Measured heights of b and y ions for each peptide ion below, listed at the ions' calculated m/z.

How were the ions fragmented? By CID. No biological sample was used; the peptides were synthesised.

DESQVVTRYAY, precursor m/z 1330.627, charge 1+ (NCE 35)
(416.182, 1) <y3>
(460.167, 1) <b4>
(559.236, 4) <b5>
(572.283, 1) <y4>
(658.304, 1) <b6>
(673.330, 2) <y5>
(759.352, 1) <b7>
(772.399, 3) <y6>
(871.467, 3) <y7>
(915.453, 9) <b8>
(999.526, 3) <y8>
(1078.516, 3) <b9>
(1086.558, 54) <y9>
(1149.553, 6) <b10>
(1215.600, 100) <y10>

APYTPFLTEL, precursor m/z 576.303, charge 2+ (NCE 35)
(169.097, 1) <b2>
(261.145, 28) <y2>
(332.160, 34) <b3>
(362.192, 52) <y3>
(433.208, 54) <b4>
(475.276, 15) <y4>
(530.261, 20) <b5>
(622.345, 3) <y5>
(677.329, 21) <b6>
(719.397, 62) <y6>
(790.413, 95) <b7>
(820.445, 6) <y7>
(891.461, 95) <b8>
(1020.504, 100) <b9>

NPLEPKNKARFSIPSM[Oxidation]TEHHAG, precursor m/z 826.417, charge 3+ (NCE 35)
(284.135, 10) <y3>
(325.187, 10) <b3>
(326.146, 3) <y6^2>
(340.192, 4) <b6^2>
(397.214, 3) <b7^2>
(421.194, 8) <y4>
(443.180, 4) <y8^2>
(454.230, 22) <b4>
(461.261, 5) <b8^2>
(491.706, 12) <y9^2>
(548.248, 3) <y10^2>
(550.237, 6) <y5>
(551.282, 9) <b5>
(574.830, 7) <b10^2>
(591.764, 4) <y11^2>
(648.365, 5) <b11^2>
(651.284, 5) <y6>
(665.298, 4) <y12^2>
(679.377, 15) <b6>
(691.881, 16) <b12^2>
(743.349, 10) <y13^2>
(748.423, 37) <b13^2>
(798.320, 77) <y7>
(840.465, 1) <b15^2>
(885.352, 3) <y8>
(913.983, 3) <b16^2>
(921.515, 6) <b8>
(963.984, 15) <y17^2>
(964.507, 7) <b17^2>
(982.405, 35) <y9>
(992.552, 6) <b9>
(1012.510, 100) <y18^2>
(1029.028, 30) <b18^2>
(1077.031, 43) <y19^2>
(1095.489, 3) <y10>
(1097.557, 60) <b19^2>
(1133.573, 14) <y20^2>
(1148.653, 2) <b10>
(1166.087, 3) <b20^2>
(1182.521, 2) <y11>
(1201.605, 1) <b21^2>
(1295.722, 1) <b11>
(1329.589, 2) <y12>
(1382.754, 3) <b12>
(1495.838, 3) <b13>
(1556.727, 1) <y14>
(1679.923, 1) <b15>